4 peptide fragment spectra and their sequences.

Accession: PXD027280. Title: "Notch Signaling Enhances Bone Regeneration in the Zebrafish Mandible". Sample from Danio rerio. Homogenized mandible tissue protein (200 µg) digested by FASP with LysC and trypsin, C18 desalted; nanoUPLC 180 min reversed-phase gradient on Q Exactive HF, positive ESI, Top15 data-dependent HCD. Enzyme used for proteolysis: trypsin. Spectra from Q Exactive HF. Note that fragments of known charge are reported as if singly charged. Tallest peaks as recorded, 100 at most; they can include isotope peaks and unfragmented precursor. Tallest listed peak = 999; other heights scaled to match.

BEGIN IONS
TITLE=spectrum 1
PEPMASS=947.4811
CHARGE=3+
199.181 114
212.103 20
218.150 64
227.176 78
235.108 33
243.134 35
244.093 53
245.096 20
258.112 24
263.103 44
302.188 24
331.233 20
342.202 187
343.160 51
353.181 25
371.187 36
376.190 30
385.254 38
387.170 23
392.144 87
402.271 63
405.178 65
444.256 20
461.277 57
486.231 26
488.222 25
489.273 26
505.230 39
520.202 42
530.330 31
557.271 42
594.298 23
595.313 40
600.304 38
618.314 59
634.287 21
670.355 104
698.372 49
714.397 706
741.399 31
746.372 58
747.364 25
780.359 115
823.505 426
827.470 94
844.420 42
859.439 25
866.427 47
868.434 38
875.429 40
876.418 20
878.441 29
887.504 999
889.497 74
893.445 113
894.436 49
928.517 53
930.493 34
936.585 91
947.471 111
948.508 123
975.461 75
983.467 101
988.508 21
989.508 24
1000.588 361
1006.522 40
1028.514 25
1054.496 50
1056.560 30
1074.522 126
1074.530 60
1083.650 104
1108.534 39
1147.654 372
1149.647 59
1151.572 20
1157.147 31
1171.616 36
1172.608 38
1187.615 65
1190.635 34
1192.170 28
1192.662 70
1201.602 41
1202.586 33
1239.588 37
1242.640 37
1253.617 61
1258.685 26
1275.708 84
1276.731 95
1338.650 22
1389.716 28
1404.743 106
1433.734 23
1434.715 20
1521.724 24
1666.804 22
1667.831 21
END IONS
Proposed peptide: YTPPGAGSYTIMVLFADQTIPMTPIR (confidence 90%)
Mods: none
Molecular formula: C130H202N30O37S2
Bonds covered: 10 of 25
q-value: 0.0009
Source protein: Filamin-A isoform X1 (flna, A0A8M3AYA1)
Fragment assignments: {"385.25": "y3", "714.40": "y6", "827.47": "y7", "928.52": "y8", "1108.53": "b11", "1171.62": "y10", "1239.59": "b12", "1242.64": "y11", "1338.65": "b13", "1389.72": "y12", "1433.73": "b14-H2O"}

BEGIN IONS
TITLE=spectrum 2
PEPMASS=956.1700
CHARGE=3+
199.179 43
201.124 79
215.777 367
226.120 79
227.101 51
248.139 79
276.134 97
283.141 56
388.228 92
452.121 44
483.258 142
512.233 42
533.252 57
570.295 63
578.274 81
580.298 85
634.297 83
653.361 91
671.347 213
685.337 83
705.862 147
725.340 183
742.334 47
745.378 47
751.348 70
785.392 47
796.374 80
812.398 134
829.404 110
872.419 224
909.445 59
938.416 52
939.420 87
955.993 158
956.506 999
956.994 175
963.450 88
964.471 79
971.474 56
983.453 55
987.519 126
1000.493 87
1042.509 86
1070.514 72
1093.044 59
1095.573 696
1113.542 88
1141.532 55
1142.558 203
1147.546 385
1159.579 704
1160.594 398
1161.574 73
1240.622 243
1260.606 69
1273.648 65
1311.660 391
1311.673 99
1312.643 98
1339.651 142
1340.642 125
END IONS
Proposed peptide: SLAGENSGLPSGAVAVAILPVTLDTPM(+15.99)NR (confidence 90%)
Mods: oxidation on M27
Molecular formula: C123H208N34O42S
Bonds covered: 9 of 28
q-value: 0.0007
Source protein: Dihydropteridine reductase (qdpra, A7YT77)
Fragment assignments: {"201.12": "b2", "483.26": "internal-PSGAVA", "533.25": "y4", "580.30": "y10^2", "634.30": "y5", "829.40": "b9", "909.45": "b10-NH3", "963.45": "y8", "1070.51": "b12", "1142.56": "y10-NH3", "1159.58": "y10", "1240.62": "b14", "1311.66": "b15"}

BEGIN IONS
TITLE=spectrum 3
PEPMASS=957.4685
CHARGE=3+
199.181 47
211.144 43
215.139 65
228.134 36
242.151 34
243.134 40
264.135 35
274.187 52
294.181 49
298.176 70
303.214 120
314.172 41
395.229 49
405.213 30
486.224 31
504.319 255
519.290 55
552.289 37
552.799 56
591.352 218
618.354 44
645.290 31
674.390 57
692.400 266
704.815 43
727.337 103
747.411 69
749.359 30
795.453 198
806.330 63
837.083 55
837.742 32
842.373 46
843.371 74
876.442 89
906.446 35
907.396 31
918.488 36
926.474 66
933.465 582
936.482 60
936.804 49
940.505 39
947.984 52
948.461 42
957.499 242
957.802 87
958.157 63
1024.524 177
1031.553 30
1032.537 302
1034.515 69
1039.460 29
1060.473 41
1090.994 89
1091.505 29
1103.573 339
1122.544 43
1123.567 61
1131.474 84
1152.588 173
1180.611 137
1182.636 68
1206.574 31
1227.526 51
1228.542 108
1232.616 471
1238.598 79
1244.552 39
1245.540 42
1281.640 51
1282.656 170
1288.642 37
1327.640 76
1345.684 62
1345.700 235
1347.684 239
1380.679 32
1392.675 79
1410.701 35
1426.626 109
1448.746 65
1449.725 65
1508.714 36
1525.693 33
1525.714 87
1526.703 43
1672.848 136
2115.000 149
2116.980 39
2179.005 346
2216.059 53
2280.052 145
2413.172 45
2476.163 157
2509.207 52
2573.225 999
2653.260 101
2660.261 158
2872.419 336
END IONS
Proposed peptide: LPSPPVTPGM(+15.99)EC(+57.02)SGVIEAVGEEVTDRK (confidence 95%)
Mods: oxidation on M10 and carbamidomethylation on C12
Molecular formula: C121H200N32O44S2
Bonds covered: 16 of 26
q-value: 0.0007
Source protein: Synaptic vesicle membrane protein VAT-1 homolog (vat1, Q8JFV8)
Fragment assignments: {"211.14": "b2", "215.14": "internal-IE-CO", "228.13": "internal-AVG", "243.13": "internal-IE", "294.18": "internal-PPV", "298.18": "b3", "303.21": "y2", "314.17": "internal-IEA", "395.23": "b4", "519.29": "y4", "552.29": "y10^2", "591.35": "b6", "618.35": "y5", "674.39": "b7-H2O", "692.40": "b7", "876.44": "y7", "933.47": "y8", "1032.54": "y9", "1103.57": "y10", "1122.54": "b11", "1232.62": "y11", "1238.60": "y23^2", "1345.70": "y12", "1426.63": "b14", "1525.69": "b15", "1526.70": "b15 isotope", "2115.00": "y20-CH4SO", "2179.01": "y20", "2216.06": "y21-CH4SO", "2280.05": "y21", "2476.16": "y23", "2573.23": "y24", "2660.26": "y25"}

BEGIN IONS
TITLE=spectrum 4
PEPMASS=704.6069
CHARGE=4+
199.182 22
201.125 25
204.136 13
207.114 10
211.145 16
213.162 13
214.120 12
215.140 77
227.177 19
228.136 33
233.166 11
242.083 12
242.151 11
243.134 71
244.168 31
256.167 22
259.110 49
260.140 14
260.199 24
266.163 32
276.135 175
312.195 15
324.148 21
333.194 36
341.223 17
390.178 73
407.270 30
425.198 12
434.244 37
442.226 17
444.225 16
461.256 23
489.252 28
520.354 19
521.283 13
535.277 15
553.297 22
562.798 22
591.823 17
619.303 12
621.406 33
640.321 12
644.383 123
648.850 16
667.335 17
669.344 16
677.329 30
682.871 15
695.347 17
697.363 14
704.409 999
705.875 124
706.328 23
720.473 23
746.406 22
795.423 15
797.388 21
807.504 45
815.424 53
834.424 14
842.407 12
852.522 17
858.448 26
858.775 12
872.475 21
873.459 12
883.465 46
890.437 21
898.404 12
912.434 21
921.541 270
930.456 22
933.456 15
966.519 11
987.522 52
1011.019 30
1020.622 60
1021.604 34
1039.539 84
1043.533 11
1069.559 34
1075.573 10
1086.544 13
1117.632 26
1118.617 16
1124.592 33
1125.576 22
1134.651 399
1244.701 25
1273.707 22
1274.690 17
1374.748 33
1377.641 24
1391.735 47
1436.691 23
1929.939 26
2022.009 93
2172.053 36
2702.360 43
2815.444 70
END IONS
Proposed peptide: IETWHKPDTGALENVHDLDPITWK (confidence 90%)
Mods: none
Molecular formula: C128H191N33O39
Bonds covered: 12 of 23
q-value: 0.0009
Source protein: Phosphatidylinositol transfer protein beta isoform (pitpnb, F1QRW4)
Fragment assignments: {"215.14": "a2", "243.13": "b2", "333.19": "y2", "434.24": "y3", "562.80": "y9^2", "644.38": "y5", "667.34": "b5", "669.34": "y11^2", "795.42": "b6", "858.45": "y22^3", "858.78": "y22^3 isotope", "872.48": "y7", "890.44": "b23^3", "987.52": "y8", "1011.02": "y18^2", "1086.54": "b19^2", "1124.59": "y9", "2172.05": "b19", "2702.36": "y23", "2815.44": "p"}